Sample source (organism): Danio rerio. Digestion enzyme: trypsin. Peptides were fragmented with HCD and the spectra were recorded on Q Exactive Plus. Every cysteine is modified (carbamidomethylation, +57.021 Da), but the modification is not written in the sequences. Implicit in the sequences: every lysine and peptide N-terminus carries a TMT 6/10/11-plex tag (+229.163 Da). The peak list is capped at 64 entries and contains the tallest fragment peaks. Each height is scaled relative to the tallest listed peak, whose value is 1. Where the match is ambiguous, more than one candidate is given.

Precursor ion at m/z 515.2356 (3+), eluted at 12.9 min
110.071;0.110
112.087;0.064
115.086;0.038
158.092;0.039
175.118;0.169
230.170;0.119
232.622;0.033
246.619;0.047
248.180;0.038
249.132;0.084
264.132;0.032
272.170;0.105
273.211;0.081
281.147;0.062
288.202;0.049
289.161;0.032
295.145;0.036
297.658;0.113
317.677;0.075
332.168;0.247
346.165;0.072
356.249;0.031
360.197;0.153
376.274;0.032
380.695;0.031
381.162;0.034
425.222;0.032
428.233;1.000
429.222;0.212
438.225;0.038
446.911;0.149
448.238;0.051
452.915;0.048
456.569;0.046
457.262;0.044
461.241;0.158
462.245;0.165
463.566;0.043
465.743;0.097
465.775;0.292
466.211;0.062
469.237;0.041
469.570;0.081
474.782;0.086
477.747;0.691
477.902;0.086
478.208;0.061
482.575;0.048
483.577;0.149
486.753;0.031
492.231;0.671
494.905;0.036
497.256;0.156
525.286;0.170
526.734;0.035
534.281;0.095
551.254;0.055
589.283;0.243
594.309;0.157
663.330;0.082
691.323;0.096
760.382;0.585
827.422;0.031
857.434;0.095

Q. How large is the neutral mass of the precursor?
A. Using (m/z − 1.00728) × 3, the mass is 1542.685 Da.

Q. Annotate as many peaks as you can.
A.
175.12 y1 +R
289.16 y2 +N
360.20 y3 +A
497.26 y4 +H
249.13 y4++
594.31 y5 +P
297.66 y5++
478.21 y8++ +PPS[+79.9663]
526.73 y9++ +P
492.23 b2 +M[+15.9949]D
589.28 b3 +P
158.09 y1-NH3
663.33 y6-H3PO4
332.17 y6-H3PO4++
760.38 y7-H3PO4
380.70 y7-H3PO4++
857.43 y8-H3PO4
429.22 y8-H3PO4++
477.75 y9-H3PO4++
428.23 b2-CH4SO
525.29 b3-CH4SO
482.58 parent-H3PO4+++
110.07 imm. H
112.09 imm. R-NH3
230.17 cleaved tag

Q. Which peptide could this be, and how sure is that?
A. M[+15.9949]DPPPS[+79.9663]PHANR
Confidence: 99%